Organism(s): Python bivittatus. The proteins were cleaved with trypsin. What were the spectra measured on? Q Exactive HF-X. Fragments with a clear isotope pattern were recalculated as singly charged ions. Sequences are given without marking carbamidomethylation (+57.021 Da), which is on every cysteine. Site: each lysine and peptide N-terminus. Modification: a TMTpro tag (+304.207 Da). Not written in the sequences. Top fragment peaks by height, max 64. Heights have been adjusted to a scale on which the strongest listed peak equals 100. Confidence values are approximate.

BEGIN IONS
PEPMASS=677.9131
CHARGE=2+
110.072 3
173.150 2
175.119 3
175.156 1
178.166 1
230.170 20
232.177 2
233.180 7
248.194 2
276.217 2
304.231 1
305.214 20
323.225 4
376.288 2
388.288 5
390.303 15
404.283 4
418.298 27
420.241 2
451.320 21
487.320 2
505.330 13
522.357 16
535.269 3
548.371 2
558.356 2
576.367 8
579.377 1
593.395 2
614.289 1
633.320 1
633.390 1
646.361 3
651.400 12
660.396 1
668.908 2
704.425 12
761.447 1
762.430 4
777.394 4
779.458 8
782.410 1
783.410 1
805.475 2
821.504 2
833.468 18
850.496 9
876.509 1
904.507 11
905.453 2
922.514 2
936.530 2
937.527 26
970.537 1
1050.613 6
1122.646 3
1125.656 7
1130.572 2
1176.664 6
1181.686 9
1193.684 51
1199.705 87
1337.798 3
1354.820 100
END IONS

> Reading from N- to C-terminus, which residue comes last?
Lysine, i.e. K.

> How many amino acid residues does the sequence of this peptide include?
Its length is 7 residues.

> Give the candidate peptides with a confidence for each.
ISAQEAK, confident

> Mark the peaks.
tag ion at 305.214, a1 at 390.303, b1 at 418.298, y1 at 451.320, b2-H2O at 487.320, b2 at 505.330, y2 at 522.357, a3 at 548.371, b3-H2O at 558.356, b3 at 576.367, y3-H2O at 633.390, y3 at 651.400, precursor-H2O++ at 668.908, b4 at 704.425, y4-H2O at 761.447, y4-NH3 at 762.430, y4 at 779.458, a5 at 805.475, b5 at 833.468, y5 at 850.496, a6 at 876.509, b6 at 904.507, y6 at 937.527, precursor at 1354.820

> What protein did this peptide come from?
Enoyl-CoA hydratase, mitochondrial (ECHS1, A0A9F2Q4D5), residues 171 to 177.